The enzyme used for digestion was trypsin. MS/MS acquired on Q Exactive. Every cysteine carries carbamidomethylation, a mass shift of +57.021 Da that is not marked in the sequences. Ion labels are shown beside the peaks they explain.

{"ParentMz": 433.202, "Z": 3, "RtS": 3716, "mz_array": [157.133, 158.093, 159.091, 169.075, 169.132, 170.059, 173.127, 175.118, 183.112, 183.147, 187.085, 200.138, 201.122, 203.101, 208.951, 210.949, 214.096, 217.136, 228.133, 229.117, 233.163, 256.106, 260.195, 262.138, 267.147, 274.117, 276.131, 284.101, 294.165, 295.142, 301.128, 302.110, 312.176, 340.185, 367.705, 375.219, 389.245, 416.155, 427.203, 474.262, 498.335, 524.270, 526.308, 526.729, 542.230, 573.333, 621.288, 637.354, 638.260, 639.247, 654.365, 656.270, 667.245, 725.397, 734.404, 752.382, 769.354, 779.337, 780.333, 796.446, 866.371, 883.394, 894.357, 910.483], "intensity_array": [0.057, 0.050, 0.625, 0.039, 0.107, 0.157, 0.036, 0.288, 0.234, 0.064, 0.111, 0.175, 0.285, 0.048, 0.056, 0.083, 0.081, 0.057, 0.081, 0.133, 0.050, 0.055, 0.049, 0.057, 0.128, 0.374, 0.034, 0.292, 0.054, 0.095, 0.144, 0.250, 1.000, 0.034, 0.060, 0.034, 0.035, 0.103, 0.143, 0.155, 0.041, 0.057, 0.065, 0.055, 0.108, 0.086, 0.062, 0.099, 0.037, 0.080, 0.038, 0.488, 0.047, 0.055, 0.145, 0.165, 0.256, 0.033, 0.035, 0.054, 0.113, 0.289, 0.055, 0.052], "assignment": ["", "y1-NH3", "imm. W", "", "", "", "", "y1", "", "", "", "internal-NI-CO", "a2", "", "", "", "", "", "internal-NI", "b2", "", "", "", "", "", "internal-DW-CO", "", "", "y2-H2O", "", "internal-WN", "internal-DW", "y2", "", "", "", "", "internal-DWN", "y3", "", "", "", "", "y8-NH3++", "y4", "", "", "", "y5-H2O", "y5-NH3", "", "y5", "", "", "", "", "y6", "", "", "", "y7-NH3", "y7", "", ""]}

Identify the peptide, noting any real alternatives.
{"LDWNINDDHR": "99%"}

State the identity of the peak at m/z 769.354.
The peak at m/z 769.354 is assigned to y6, which represents the last 6 residues (INDDHR), charge 1+.

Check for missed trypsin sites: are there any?
Count: 0.

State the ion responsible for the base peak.
Ion y2 is the peak at m/z 312.176: the last 2 residues (HR), charge 1+.